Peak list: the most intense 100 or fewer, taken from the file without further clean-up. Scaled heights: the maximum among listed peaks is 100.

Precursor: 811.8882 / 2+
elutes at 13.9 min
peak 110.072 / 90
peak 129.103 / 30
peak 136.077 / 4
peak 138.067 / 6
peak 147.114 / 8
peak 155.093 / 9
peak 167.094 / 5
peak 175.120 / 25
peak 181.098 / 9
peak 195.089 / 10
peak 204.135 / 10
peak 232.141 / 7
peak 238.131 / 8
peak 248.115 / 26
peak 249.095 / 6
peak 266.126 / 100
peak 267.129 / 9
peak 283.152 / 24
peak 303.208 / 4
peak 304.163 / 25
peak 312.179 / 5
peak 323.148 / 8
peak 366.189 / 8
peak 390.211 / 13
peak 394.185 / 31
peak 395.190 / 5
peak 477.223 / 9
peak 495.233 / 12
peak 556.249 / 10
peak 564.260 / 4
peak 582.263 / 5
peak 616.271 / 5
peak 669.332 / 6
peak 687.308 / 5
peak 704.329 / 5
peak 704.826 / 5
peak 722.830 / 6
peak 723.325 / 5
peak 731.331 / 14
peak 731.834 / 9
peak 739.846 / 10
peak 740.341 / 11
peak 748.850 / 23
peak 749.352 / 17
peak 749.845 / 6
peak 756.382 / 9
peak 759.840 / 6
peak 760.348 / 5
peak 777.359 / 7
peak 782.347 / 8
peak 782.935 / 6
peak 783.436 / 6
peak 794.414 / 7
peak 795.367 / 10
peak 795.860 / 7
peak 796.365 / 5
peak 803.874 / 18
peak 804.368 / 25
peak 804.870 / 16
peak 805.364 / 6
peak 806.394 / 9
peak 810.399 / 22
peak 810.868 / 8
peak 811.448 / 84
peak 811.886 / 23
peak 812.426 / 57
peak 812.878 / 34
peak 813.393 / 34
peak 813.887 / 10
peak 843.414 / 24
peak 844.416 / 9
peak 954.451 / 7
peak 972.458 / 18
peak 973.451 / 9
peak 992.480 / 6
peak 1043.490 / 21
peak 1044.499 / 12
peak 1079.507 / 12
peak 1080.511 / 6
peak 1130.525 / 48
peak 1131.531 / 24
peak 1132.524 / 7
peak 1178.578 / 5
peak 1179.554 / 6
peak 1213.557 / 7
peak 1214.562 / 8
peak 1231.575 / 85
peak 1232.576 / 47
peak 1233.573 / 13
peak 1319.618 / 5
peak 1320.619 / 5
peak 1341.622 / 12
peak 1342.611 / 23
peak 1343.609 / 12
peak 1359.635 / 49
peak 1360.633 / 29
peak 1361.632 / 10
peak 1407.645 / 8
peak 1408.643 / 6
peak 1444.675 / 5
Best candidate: SKGGDVSWHIHDER
Probability correct: 99%
Formula: C69H103N23O23
Calculated monoisotopic mass: 1621.7597 Da
Matched intensity: 16%
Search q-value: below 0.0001
Measured neutral mass: 1621.762 Da
Residues whose order the peaks leave open: S1-K2, G3-D5, H11-D12
Fragment annotation:
- Imm-H, 110.072
- y(1), 175.120
- y(2), 304.163
- y(4), 556.249
- y(5), 669.332
- y(12)^2+, 704.329
- y(12)^2+ M+1, 704.826
- y(6), 806.394
- parent^2+, 811.886
- b(9), 954.451
- y(7), 992.480
- y(8), 1079.507
- y(8) M+1, 1080.511
- y(9), 1178.578
- b(12), 1319.618
- b(12) M+1, 1320.619
- y(12), 1407.645
- y(12) M+1, 1408.643

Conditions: Cleaved with trypsin. The technique used to fragment the peptides was HCD.